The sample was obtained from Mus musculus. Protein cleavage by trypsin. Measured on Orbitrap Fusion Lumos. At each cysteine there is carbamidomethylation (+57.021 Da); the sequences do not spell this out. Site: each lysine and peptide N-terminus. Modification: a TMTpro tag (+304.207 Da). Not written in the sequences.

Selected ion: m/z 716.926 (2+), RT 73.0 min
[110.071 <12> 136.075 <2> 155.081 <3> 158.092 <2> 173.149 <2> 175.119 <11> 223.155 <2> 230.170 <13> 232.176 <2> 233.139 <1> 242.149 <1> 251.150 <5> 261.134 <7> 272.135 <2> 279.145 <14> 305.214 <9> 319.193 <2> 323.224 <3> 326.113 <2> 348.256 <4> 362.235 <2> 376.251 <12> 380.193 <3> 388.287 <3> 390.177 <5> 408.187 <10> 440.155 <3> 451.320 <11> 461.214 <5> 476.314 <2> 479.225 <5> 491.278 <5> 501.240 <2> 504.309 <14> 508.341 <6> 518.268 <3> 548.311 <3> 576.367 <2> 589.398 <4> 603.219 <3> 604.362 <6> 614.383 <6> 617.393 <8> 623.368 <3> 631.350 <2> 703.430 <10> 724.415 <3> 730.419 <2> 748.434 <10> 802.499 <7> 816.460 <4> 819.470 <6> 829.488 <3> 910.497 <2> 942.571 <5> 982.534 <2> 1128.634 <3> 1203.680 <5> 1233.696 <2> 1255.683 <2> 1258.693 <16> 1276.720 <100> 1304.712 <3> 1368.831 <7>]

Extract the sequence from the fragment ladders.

The precursor appears at m/z 716.926 with charge 2+; its neutral mass is 1431.837 Da.

y ions in order from the C-terminus, measured from water plus a proton (19.018):
y1 175.119: +156.101 = R
y ion 518.268: +343.149 = an unresolved gap
y ion 631.350: +113.082 = L/I
y ion 730.419: +99.069 = V
y ion 829.488: +99.069 = V
y ion 942.571: +113.083 = L/I
From the final y ion to the whole peptide (MH+): 490.27 = a gap, perhaps W, or A + D, or E + G, after taking off the terminal +304.21

b-ion series, N-terminus onward, starting at 1.007 (a proton):
b1 362.235: +361.228 = G with the terminal +304.21
b2 491.278: +129.043 = E
b3 604.362: +113.084 = L/I
b4 703.430: +99.068 = V
b5 802.499: +99.069 = V

These steps get as far as GELVVL<343.149>R, leaving the gaps open. L stands for leucine or isoleucine, which have the same mass.

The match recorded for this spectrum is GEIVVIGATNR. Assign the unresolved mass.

GATN accounts for the 343.149 gap (calc. 343.149).
Whole peptide: calculated 1431.837 Da, measured 1431.837.

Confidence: firm
Peak identities: y1-NH3 (158.09), y1 (175.12), y2-NH3 (272.14), cleaved tag (305.21), b1 (362.24), b2 (491.28), y5-NH3 (501.24), y5 (518.27), a3 (576.37), b3 (604.36), y6 (631.35), b4 (703.43), y7 (730.42), b5 (802.50), y8 (829.49), y9 (942.57)